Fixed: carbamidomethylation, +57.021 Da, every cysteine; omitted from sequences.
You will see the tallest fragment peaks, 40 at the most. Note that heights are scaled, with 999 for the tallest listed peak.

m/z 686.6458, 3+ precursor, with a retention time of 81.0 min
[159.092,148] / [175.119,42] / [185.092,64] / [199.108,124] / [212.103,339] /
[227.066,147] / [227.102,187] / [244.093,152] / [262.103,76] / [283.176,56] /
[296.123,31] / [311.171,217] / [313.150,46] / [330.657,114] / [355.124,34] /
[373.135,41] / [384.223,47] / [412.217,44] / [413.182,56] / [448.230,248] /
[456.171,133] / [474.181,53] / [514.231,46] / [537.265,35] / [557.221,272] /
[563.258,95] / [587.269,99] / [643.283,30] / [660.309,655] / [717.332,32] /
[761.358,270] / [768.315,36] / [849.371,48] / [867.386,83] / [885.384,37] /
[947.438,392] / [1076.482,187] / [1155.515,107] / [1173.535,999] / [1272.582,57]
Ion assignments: 159.09 = W immonium; 175.12 = y1; 199.11 = internal-TP; 212.10 = internal-PN; 227.07 = b2-H2O; 227.10 = internal-PE; 244.09 = internal-DQ; 311.17 = internal-PNV; 313.15 = internal-TPN; 330.66 = y5 2+; 355.12 = b3-H2O; 373.14 = b3; 412.22 = internal-TPNV; 413.18 = internal-PEW; 448.23 = y3; 456.17 = b4-H2O; 474.18 = b4; 514.23 = internal-PEWT; 537.27 = internal-PNVPE; 557.22 = b5-H2O; 563.26 = y4; 587.27 = y9 2+; 643.28 = y5-NH3; 660.31 = y5; 761.36 = y6; 768.32 = b7-H2O; 867.39 = b8-H2O; 885.38 = b8; 947.44 = y7; 1076.48 = y8; 1155.52 = y9-H2O; 1173.54 = y9; 1272.58 = y10
Best hit: [Acetyl]-SDQTTPNVPEWTPDSWR
Probability correct: 0.99
Mods: acetylation on the N-terminus | Chemical formula: C90H128N24O32 | Monoisotopic mass: 2056.9126 Da | Error: +1.4 ppm | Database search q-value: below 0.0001 | Protein's organism: Sordaria macrospora | Measured neutral mass: 2056.916 Da

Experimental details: The biological material was derived from Sordaria macrospora. The sample: strain: R19027 (wild type); genotype: wild type; genome: PRJNA391581; material: mycelium; time: 7 days; medium: BMM liquid medium; method: trypsin digestion, pH 8. For digestion, trypsin was used.